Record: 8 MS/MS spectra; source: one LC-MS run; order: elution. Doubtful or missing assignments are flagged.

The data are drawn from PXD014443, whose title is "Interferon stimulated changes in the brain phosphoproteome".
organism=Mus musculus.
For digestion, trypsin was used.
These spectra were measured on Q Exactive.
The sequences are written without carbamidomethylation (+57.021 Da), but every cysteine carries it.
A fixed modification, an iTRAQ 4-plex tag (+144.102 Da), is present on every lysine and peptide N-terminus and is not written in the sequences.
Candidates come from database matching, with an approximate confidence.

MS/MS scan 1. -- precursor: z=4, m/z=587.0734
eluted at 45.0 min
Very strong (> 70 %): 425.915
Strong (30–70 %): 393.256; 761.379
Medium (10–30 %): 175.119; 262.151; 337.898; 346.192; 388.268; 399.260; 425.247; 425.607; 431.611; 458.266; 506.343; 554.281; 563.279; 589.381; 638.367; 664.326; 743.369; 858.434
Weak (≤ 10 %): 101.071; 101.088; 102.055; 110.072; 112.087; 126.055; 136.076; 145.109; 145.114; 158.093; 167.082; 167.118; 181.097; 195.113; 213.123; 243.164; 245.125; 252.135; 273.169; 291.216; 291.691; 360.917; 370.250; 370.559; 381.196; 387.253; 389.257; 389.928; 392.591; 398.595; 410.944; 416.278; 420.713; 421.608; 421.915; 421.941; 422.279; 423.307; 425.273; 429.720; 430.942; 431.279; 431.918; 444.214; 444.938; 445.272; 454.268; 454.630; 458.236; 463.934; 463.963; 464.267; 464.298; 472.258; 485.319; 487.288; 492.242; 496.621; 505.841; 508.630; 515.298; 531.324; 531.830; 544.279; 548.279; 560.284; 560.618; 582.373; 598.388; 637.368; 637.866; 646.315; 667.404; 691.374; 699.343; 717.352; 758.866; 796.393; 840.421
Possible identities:
* KRKPS(ph)PSPPPPTATESR - high, 95%
PTMs: phosphorylation on S5
Calculated monoisotopic mass: 2344.2630 Da
Precursor error: +0.7 ppm
Explained intensity: 33%
Cleavages seen: 11 of 16
Protein's organism: Mus musculus
Order taken from the database: K1-K3, P4-S5, P6-S7, T14-E15
Annotation: y1 +R 175.119 | y2 +S 262.151 | y4 +TE 492.242 | y5 +A 563.279 | y6 +T 664.326 | y7 +P 761.379 | y7²⁺ 381.196 | y8 +P 858.434 | y8²⁺ 429.720 | b3²⁺ +KRK 423.307 | b5³⁺ +PS(ph) 370.559 | b7³⁺ +PS 431.918 | b8³⁺ +P 464.267 | b9³⁺ +P 496.621 | y1-NH3 158.093 | y2-NH3 245.125 | y6-H2O 646.315 | y7-H2O 743.369 | y8-H2O 840.421 | y8-H2O²⁺ 420.713 | b5-H3PO4²⁺ 506.343 | b7-H3PO4²⁺ 598.388 | b7-H2O²⁺ 638.367 | immonium E 102.055 | immonium R-NH3 112.087 | tag ion 145.109

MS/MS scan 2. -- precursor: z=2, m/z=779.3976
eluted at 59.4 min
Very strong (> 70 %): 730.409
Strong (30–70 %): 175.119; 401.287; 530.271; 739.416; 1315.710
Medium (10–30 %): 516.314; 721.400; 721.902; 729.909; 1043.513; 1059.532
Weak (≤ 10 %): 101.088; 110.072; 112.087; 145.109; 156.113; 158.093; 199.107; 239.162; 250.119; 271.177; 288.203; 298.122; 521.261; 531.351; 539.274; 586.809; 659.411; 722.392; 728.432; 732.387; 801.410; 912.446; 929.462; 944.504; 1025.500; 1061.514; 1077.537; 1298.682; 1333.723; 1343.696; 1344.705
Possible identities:
* KNQS(ph)SEDILR - very high, 98%
PTMs: phosphorylation on S4
Calculated monoisotopic mass: 1556.7803 Da
Precursor error: +0.2 ppm
Explained intensity: 67%
Cleavages seen: 7 of 9
Order taken from the database: K1-N2, S5-E6
Annotation: y1 +R 175.119 | y2 +L 288.203 | y3 +I 401.287 | y4 +D 516.314 | y6 +SE 732.387 | b2 +KN 531.351 | b3 +Q 659.411 | y1-NH3 158.093 | y2-NH3 271.177 | y7-H3PO4 801.410 | y8-H3PO4 929.462 | y9-H3PO4 1043.513 | b4-H3PO4 728.432 | b6-H3PO4 944.504 | b7-H3PO4 1059.532 | b7-H3PO4²⁺ 530.271 | b8-H3PO4²⁺ 586.809 | p-H3PO4²⁺ 730.409 | immonium R-NH3 112.087 | tag ion 145.109

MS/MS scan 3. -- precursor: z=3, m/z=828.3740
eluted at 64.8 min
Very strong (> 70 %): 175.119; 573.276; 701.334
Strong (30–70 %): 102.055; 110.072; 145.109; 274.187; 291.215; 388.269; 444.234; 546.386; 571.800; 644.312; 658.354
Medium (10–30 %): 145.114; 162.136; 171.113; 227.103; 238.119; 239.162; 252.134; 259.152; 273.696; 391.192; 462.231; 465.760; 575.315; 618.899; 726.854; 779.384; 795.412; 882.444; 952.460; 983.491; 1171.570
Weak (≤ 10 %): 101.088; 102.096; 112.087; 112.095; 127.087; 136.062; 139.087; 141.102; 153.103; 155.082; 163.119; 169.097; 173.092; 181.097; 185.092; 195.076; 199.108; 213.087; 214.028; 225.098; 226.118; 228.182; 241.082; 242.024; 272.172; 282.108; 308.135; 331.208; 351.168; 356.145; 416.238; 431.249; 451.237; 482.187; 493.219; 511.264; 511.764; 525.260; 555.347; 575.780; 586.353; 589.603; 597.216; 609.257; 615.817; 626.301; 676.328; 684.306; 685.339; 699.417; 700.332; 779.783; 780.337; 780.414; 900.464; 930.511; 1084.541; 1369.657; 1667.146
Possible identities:
* NGQEAGPAT(ph)PTSTTSHM(ox)LASER - low, 60%
* NGQEAGPATPTSTTS(ph)HM(ox)LASER - very low, 15%
* NGQEAGPATPTSTT(ph)SHM(ox)LASER - very low, 5%
Annotation (first sequence): y1 +R 175.119 | y3 +SE 391.192 | y4 +A 462.231 | y5 +L 575.315 | b1 +N 259.152 | b3 +GQ 444.234 | b4 +E 573.276 | b5 +A 644.312 | b6 +G 701.334 | y6-CH4SO 658.354 | y7-CH4SO 795.412 | y8-CH4SO 882.444 | y9-CH4SO 983.491 | y10-CH4SO 1084.541 | y11-CH4SO 1171.570 | b5-H2O 626.301 | b6-NH3 684.306 | b9-H3PO4 952.460 | a3 416.238 | AGP internal 226.118 | immonium E 102.055 | immonium H 110.072 | immonium R-NH3 112.087 | tag ion 145.109

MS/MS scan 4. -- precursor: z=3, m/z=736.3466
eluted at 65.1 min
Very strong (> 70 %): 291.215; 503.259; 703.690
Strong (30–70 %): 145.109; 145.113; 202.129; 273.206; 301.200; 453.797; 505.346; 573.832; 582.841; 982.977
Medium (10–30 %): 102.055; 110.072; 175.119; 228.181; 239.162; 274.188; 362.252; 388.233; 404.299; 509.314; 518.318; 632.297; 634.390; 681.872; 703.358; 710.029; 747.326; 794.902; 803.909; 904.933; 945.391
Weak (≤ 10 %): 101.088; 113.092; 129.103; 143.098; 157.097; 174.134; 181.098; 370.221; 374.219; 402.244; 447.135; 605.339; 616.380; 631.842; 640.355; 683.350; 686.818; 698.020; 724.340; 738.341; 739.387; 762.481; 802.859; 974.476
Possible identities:
* GVSDEDT(ph)DEEKETLK - very high, 99%
PTMs: phosphorylation on T7
Calculated monoisotopic mass: 2206.0255 Da
Precursor error: -3.4 ppm
Explained intensity: 74%
Cleavages seen: 14 of 14
Protein's organism: Mus musculus
Order taken from the database: none
Annotation: y1 +K 291.215 | y2 +L 404.299 | y3 +T 505.346 | y4 +E 634.390 | y5²⁺ +K 453.797 | y6²⁺ +E 518.318 | y7²⁺ +E 582.841 | y8²⁺ +D 640.355 | b1 +G 202.129 | b2 +V 301.200 | b3 +S 388.233 | b4 +D 503.259 | b5 +E 632.297 | b6 +D 747.326 | y1-NH3 274.188 | y4-H2O 616.380 | y6-H2O²⁺ 509.314 | y7-H2O²⁺ 573.832 | y8-NH3²⁺ 631.842 | y9-H3PO4²⁺ 681.872 | y10-H3PO4²⁺ 739.387 | y11-H3PO4²⁺ 803.909 | y13-H3PO4²⁺ 904.933 | b3-H2O 370.221 | b8-H3PO4 945.391 | b11-H3PO4²⁺ 738.341 | b12-H3PO4²⁺ 802.859 | a1 174.134 | a2 273.206 | p-H3PO4³⁺ 703.690 | EK internal 402.244 | SDED internal 447.135 | immonium E 102.055 | tag ion 145.109

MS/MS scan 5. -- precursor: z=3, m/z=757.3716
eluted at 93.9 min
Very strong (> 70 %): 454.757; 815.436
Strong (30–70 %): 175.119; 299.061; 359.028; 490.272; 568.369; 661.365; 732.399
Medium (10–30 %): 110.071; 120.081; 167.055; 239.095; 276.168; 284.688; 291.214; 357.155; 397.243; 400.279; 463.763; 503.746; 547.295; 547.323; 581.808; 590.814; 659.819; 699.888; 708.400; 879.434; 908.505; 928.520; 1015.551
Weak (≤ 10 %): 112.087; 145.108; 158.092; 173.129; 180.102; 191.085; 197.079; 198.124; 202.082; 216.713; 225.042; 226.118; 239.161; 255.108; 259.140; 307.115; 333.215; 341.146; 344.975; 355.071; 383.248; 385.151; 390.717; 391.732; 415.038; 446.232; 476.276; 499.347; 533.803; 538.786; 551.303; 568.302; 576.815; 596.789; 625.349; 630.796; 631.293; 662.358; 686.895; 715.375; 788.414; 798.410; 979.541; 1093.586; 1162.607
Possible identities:
* VRVS(ph)PQDANSLM(ox)ANGTLTR - very high, 99%
PTMs: phosphorylation on S4 and oxidation on M12
Calculated monoisotopic mass: 2269.1008 Da
Precursor error: -3.4 ppm
Explained intensity: 62%
Cleavages seen: 10 of 18
Order taken from the database: V1-R2, S4-Q6, A8-L11, G15-L17
Annotation: y1 +R 175.119 | y2 +T 276.168 | y5 +GTL 547.323 | y6 +N 661.365 | y7 +A 732.399 | y8 +M(ox) 879.434 | b2 +VR 400.279 | b3 +V 499.347 | b6²⁺ +S(ph)PQ 446.232 | b7²⁺ +D 503.746 | y1-NH3 158.092 | y2-NH3 259.140 | y7-NH3 715.375 | y8-CH4SO 815.436 | y9-CH4SO 928.520 | y10-CH4SO 1015.551 | b2-NH3 383.248 | b4-H3PO4 568.369 | b4-H3PO4²⁺ 284.688 | b5-H3PO4²⁺ 333.215 | b6-H3PO4²⁺ 397.243 | b7-H3PO4 908.505 | b7-H3PO4²⁺ 454.757 | b8-H3PO4 979.541 | b8-H3PO4²⁺ 490.272 | b9-H3PO4 1093.586 | b9-H3PO4²⁺ 547.295 | b10-H3PO4²⁺ 590.814 | b10-H2O²⁺ 630.796 | b10-NH3²⁺ 631.293 | PQ-CO internal 198.124 | NS internal 202.082 | PQ internal 226.118 | PQD internal 341.146 | immonium R-NH3 112.087 | tag ion 145.108

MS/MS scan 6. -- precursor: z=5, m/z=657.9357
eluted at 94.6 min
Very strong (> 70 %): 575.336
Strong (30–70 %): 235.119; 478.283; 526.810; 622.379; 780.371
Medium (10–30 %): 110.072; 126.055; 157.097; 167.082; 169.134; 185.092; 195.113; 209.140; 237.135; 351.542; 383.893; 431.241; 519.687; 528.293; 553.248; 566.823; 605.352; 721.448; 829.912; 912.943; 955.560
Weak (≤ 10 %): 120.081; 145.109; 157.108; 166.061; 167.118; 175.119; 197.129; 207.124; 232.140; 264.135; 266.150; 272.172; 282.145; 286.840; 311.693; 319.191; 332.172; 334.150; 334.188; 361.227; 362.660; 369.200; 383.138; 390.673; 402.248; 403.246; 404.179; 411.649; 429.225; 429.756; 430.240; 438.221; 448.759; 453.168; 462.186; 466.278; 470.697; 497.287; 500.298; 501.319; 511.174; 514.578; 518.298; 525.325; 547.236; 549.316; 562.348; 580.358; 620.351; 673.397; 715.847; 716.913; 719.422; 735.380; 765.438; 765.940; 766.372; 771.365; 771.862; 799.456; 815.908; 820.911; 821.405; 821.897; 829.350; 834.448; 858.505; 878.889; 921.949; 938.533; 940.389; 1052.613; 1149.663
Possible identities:
* SHS(ph)DNGTDAFKEVPSPVPPPHVPPRPR - high, 95%
PTMs: phosphorylation on S3
Calculated monoisotopic mass: 3284.6335 Da
Precursor error: +2.6 ppm
Explained intensity: 83%
Cleavages seen: 18 of 26
Protein's organism: Mus musculus
Order taken from the database: S3-N5, T7-D8, A9-E12, P16-V17, P24-R25
Annotation: y1 +R 175.119 | y2 +P 272.172 | y4 +PR 525.325 | y5 +P 622.379 | y5²⁺ 311.693 | y6 +V 721.448 | y6²⁺ 361.227 | y7 +H 858.505 | y7²⁺ 429.756 | y7³⁺ 286.840 | y8 +P 955.560 | y8²⁺ 478.283 | y8³⁺ 319.191 | y9 +P 1052.613 | y9²⁺ 526.810 | y9³⁺ 351.542 | y10 +P 1149.663 | y10²⁺ 575.336 | y10³⁺ 383.893 | y12²⁺ +PV 673.397 | y13²⁺ +S 716.913 | y14²⁺ +P 765.438 | b1 +S 232.140 | b2 +H 369.200 | b5²⁺ +S(ph)DN 383.138 | b6²⁺ +G 411.649 | b8²⁺ +TD 519.687 | b12³⁺ 553.248 | b13²⁺ +V 878.889 | y1-H2O 157.108 | y5-NH3 605.352 | y8-NH3 938.533 | y9-NH3²⁺ 518.298 | y10-NH3²⁺ 566.823 | b3-H3PO4 438.221 | b5-H3PO4²⁺ 334.150 | b6-H3PO4²⁺ 362.660 | b7-H2O²⁺ 453.168 | b8-H3PO4 940.389 | b8-H3PO4²⁺ 470.697 | b8-NH3²⁺ 511.174 | b11-H3PO4²⁺ 715.847 | b12-H3PO4²⁺ 780.371 | b13-H3PO4²⁺ 829.912 | b15-H3PO4²⁺ 921.949 | PS-CO internal 157.097 | PS-H2O internal 167.082 | PP-CO internal 167.118 | VP-CO internal 169.134 | PS internal 185.092 | PP internal 195.113 | VP internal 197.129 | PH-CO internal 207.124 | HV-CO internal 209.140 | PH internal 235.119 | HV internal 237.135 | PSP-H2O internal 264.135 | PSP internal 282.145 | PPH internal 332.172 | PHV internal 334.188 | KE internal 402.248 | PPPH internal 429.225 | PPHV internal 431.241 | KEV internal 501.319 | PPPHV internal 528.293 | FKE internal 549.316 | AFKE internal 620.351 | immonium H 110.072 | immonium F 120.081 | tag ion 145.109 | y14²⁺ isotope 765.940

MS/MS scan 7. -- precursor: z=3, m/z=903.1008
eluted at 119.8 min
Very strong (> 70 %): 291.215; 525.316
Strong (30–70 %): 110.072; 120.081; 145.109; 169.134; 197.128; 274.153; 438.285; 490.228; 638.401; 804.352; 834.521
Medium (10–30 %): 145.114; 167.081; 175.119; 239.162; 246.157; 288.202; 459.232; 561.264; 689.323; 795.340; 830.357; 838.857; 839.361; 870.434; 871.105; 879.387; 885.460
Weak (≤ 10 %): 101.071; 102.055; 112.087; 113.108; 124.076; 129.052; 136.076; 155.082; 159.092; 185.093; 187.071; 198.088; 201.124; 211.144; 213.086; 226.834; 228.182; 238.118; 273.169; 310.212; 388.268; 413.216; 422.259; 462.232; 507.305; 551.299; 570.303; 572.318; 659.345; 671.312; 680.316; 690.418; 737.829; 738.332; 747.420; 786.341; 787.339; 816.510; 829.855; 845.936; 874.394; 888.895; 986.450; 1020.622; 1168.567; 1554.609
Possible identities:
* ESEAQDS(ph)VSRGSDDSVPVISFK - moderate, 75%
* ESEAQDSVS(ph)RGSDDSVPVISFK - very low, 10%
* ESEAQDSVSRGS(ph)DDSVPVISFK - very low, 5%
Protein's organism: Mus musculus
Annotation (first sequence): y1 +K 291.215 | y2 +F 438.285 | y3 +S 525.316 | y4 +I 638.401 | y6 +PV 834.521 | y8 +SV 1020.622 | b1 +E 274.153 | b3 +SE 490.228 | b4 +A 561.264 | b5 +Q 689.323 | b6 +D 804.352 | y3-H2O 507.305 | y6-H2O 816.510 | b5-H2O 671.312 | b6-H2O 786.341 | b12-H3PO4²⁺ 680.316 | b13-H2O 1554.609 | b13-H3PO4²⁺ 737.829 | b14-H3PO4²⁺ 795.340 | b15-H3PO4²⁺ 838.857 | b18-H3PO4²⁺ 986.450 | a1 246.157 | a3 462.232 | p-H3PO4³⁺ 870.434 | VP-CO internal 169.134 | VP internal 197.128 | IS internal 201.124 | PVI internal 310.212 | immonium Q 101.071 | immonium E 102.055 | immonium R-NH3 112.087 | immonium F 120.081 | tag ion 145.109 | b13-H3PO4²⁺ isotope 738.332 | b15-H3PO4²⁺ isotope 839.361

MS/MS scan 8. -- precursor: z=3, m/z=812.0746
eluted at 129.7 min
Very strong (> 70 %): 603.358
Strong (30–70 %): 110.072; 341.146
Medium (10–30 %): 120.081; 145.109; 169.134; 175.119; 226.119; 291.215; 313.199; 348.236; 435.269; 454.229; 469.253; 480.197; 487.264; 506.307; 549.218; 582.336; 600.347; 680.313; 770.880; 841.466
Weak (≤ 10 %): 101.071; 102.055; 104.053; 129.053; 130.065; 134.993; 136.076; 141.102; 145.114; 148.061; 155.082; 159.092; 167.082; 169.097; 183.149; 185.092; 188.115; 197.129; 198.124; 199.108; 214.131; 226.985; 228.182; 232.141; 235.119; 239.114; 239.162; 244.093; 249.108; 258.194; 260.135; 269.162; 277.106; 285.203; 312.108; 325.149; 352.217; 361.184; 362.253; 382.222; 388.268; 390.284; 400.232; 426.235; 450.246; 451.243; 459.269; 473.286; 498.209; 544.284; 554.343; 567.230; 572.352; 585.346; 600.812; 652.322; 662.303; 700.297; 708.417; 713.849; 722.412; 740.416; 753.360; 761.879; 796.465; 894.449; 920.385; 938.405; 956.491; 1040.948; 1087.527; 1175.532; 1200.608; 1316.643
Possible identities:
* S(ph)VSSIPVPQDIMDTHPASGK - high, 85%
PTMs: phosphorylation on S1
Calculated monoisotopic mass: 2433.1855 Da
Precursor error: +6.8 ppm
Explained intensity: 71%
Cleavages seen: 13 of 19
Protein's organism: Mus musculus
Order taken from the database: V2-S3, S4-V7, P8-D10
Annotation: y1 +K 291.215 | y2 +G 348.236 | y3 +S 435.269 | y4 +A 506.307 | y5 +P 603.358 | y6 +H 740.416 | y7 +T 841.466 | y8 +D 956.491 | y9 +M 1087.527 | y10 +I 1200.608 | y10²⁺ 600.812 | y13²⁺ +PQD 770.880 | b1 +S(ph) 312.108 | b3 +VS 498.209 | b7 894.449 | y5-H2O 585.346 | y6-H2O 722.412 | y12-NH3²⁺ 713.849 | y13-H2O²⁺ 761.879 | b2-H3PO4 313.199 | b3-H3PO4 400.232 | b3-H2O 480.197 | b4-H3PO4 487.264 | b4-H2O 567.230 | b5-H3PO4 600.347 | b5-H2O 680.313 | b7-H3PO4 796.465 | PA-CO internal 141.102 | PA internal 169.097 | PV-CO internal 169.134 | PV internal 197.129 | PQ-CO internal 198.124 | PQ internal 226.119 | HP internal 235.119 | TH internal 239.114 | QD internal 244.093 | PQD internal 341.146 | PQDI internal 454.229 | PQDIMD internal 700.297 | immonium Q 101.071 | immonium M 104.053 | immonium H 110.072 | tag ion 145.109